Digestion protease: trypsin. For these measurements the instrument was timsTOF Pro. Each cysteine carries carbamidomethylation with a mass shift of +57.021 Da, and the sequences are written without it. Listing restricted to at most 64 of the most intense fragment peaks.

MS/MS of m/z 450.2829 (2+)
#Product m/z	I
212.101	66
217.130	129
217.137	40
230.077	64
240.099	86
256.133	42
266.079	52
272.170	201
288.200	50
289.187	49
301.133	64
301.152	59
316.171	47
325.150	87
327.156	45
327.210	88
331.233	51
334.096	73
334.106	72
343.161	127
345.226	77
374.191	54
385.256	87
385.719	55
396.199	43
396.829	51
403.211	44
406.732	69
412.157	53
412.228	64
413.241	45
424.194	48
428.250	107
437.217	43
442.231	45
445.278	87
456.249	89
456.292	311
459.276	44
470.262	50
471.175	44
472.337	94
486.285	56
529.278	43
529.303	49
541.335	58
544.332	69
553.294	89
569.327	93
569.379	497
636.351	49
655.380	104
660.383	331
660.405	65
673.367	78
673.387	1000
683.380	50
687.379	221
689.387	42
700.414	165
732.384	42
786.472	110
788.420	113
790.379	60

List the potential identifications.
LIEVNLAK
Match probability: 95%
Other contenders: none found

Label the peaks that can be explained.
673.39: y6 | 343.16: int EVN | 786.47: y7 | 428.25: y4-NH3 | 655.38: y6-H2O | 569.33: b5 | 325.15: int EVN-H2O | 445.28: y4 | 541.34: a5 | 331.23: y3

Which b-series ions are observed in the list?
b5.